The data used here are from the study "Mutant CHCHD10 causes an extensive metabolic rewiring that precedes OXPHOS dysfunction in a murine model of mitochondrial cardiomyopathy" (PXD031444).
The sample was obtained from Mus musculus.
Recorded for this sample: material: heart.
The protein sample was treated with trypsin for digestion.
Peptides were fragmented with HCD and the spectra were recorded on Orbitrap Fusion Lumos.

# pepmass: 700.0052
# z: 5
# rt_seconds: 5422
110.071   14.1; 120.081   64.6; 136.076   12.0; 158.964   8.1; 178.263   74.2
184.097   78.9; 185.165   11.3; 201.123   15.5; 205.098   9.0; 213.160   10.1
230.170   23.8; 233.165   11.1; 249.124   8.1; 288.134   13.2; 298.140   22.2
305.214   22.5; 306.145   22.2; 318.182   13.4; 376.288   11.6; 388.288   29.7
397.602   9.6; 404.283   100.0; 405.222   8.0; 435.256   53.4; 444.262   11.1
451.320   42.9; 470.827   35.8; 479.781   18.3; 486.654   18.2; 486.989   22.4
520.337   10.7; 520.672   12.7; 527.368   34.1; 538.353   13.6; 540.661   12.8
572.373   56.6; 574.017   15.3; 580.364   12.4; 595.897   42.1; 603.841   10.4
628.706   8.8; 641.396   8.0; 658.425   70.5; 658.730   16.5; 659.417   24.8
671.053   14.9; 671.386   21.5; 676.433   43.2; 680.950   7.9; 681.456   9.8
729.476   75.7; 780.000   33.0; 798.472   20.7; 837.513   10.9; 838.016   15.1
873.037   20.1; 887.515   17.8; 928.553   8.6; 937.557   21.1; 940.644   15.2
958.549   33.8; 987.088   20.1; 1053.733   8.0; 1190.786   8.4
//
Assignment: (+304.21)-VPASK(+100.02)AFTGFIVEADTPGIHIGK(+304.21)K(+304.21) (confidence 0.90)
Modified residues: a TMTpro tag on the N-terminus, succinylation on K5, a TMTpro tag on K23 and a TMTpro tag on K24
Elemental formula: C143[13C]21H262N32[15N]6O44
Monoisotopic mass: 3494.9959 Da
Matched intensity: 65%
Cleavages seen: 16 of 23
Order taken from the database: P2-A3, S4-K5, F7-T8, G9-I11, G18-I19, G22-K23
Ions assigned:
110.071,H immonium
120.081,F immonium
185.165,int(IV-CO)
205.098,int(GF)
213.160,int(IV)
249.124,int(FT)
288.134,int(FTG-H2O)
305.214,intact tag
306.145,int(FTG)
318.182,int(GFI)
376.288,a1
397.602,y5^3
404.283,b1
405.222,int(PGIH)
435.256,b5-H2O^2
444.262,b5^2
451.320,y1
470.827,y3^2
479.781,b6^2
486.654,y8^3
486.989,y8^3+i
520.337,y9^3
520.672,y9^3+i
527.368,y4^2
572.373,b3
595.897,y5^2
603.841,b8^2
641.396,b4-H2O
680.950,y7^2
681.456,y7^2+i
729.476,y8^2
780.000,y9^2
837.513,y10^2
838.016,y10^2+i
873.037,y11^2
887.515,b5
928.553,y12-H2O^2
937.557,y12^2
940.644,y3
958.549,b6
987.088,y13^2
1053.733,y4
1190.786,y5